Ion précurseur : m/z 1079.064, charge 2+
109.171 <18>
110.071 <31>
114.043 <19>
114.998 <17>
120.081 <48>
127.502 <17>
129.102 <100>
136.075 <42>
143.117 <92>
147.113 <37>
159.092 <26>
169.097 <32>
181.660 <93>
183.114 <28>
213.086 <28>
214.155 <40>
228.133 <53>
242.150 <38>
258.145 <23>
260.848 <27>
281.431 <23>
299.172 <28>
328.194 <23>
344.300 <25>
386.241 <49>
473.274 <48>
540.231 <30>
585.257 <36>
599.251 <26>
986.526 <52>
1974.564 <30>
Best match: (+57.02)-LAGGNDVGIFVAGVLEDSPAAK, probability 40%
Fragment assignments:
immonium F: 120.081
y1-H2O: 129.102
a1: 143.117
y1: 147.113
a2: 214.155
internal VAG: 228.133
b2: 242.150
b3: 299.172
y4: 386.241
y5: 473.274
b6: 585.257
y10: 986.526

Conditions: Sample from Mus musculus. Conditions of this sample: material: keratinocytes; genotype: Cre-inducible TurboID-MAP3K1 transgenic. Digestion: trypsin. Fragmentation by HCD; spectra measured on Orbitrap Eclipse.